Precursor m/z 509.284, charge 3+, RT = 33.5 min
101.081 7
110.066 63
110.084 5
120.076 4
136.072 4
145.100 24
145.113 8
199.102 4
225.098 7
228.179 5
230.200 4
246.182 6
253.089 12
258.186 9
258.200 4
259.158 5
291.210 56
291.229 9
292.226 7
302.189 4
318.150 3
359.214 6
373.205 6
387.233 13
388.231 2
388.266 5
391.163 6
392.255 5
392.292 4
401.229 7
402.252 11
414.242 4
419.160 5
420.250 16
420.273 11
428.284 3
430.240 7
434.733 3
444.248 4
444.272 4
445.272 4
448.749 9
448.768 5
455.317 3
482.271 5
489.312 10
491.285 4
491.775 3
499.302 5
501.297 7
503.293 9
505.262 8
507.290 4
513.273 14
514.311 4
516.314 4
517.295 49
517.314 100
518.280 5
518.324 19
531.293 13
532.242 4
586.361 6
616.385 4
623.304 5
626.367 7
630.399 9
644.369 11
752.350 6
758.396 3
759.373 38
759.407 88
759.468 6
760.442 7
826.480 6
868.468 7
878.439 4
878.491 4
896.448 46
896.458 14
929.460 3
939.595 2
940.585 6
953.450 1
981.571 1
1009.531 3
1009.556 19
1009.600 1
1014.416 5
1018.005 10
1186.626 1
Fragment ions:
291.21	y1 +K[iTRAQ4plex]
420.25	y2 +E
517.31	y3 +P
259.16	y3++
630.40	y4 +L
387.23	b2 +[iTRAQ4plex]-LE
531.29	b4 +GS
644.37	b5 +I
759.41	b6 +D
896.46	b7 +H
1009.53	b8 +L
402.25	y2-H2O
499.30	y3-H2O
513.27	b4-H2O
626.37	b5-H2O
878.44	b7-H2O
230.20	a1
503.29	precursor-H2O+++
Sequences that fit: {"[iTRAQ4plex]-LEGSIDHLPEK[iTRAQ4plex]": "firm, 99%"}
Modified residues: an iTRAQ 4-plex tag on the N-terminus and an iTRAQ 4-plex tag on K11 | Monoisotopic mass: 1524.8391 Da | Bond coverage: 8 of 10 | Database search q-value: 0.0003

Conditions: Organism of origin: Arabidopsis thaliana. Recorded for this sample: material: root; fraction: SCX fraction 48. Peptides were generated by digestion with trypsin. Instrument | TripleTOF 5600.